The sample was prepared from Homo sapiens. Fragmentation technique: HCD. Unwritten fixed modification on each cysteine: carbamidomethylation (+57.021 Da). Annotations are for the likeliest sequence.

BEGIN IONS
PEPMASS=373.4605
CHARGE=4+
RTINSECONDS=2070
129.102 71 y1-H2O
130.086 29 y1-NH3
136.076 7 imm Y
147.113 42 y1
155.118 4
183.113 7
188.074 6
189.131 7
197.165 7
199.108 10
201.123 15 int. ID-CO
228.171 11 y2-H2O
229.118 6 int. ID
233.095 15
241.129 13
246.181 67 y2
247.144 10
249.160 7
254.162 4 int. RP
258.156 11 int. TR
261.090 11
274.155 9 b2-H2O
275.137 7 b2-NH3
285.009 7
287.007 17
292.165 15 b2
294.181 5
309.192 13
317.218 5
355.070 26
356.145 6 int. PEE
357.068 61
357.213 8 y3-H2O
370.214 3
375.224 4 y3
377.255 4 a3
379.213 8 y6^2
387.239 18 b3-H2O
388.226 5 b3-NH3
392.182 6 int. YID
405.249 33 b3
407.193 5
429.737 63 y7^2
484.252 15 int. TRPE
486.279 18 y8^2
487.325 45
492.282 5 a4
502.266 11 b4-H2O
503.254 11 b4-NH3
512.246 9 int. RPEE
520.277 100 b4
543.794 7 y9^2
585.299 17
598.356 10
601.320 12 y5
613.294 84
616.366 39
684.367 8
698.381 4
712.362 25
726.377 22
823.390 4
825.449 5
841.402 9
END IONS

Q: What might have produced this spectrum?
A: KYIDITRPEEVK
Posterior probability: 0.99